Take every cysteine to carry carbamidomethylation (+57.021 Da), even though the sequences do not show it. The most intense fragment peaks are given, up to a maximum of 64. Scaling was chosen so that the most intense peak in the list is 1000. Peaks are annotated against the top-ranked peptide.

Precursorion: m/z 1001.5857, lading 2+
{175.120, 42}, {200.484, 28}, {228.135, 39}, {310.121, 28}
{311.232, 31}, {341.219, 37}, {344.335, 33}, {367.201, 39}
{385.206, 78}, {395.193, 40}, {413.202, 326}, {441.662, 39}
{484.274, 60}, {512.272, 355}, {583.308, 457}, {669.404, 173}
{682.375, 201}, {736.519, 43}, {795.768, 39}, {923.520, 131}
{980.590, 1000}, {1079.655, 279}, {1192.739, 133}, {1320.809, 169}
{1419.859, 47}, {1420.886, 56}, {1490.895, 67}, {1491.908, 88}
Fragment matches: 175.12 is y1, 669.40 is y6, 980.59 is y9, 1079.66 is y10, 1192.74 is y11, 1320.81 is y12, 1419.86 is y13, 1490.90 is y14, 413.20 is b4, 512.27 is b5, 583.31 is b6, 682.38 is b7, 923.52 is b9, 395.19 is b4-H2O, 385.21 is a4, 484.27 is a5, 228.14 is internal-VQ, 341.22 is internal-VQL, 1491.91 is y14 iso1
Assignment: (-17.03)-QTTVVAVQLVPTLPAINVR - 99%
Modified residues: cyclisation to pyroglutamate on the N-terminus
Mass error: -2.7 ppm
Share of listed intensity explained: 92%
Order not shown by the fragments: Q1-V4, P11-L13, P14-V18

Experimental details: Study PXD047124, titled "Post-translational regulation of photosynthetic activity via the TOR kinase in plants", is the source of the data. Organism(s): Nicotiana benthamiana. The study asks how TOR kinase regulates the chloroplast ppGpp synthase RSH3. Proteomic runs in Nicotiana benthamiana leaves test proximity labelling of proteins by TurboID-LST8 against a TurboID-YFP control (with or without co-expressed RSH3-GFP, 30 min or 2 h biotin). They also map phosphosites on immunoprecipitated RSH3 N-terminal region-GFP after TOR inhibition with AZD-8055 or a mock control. Recorded for this sample: material: leaf; treatment: biotin labelling; extract: streptavidin enrichment of biotinylated proteins. The digesting enzyme was trypsin. Fragmentation: HCD; instrument: Q Exactive.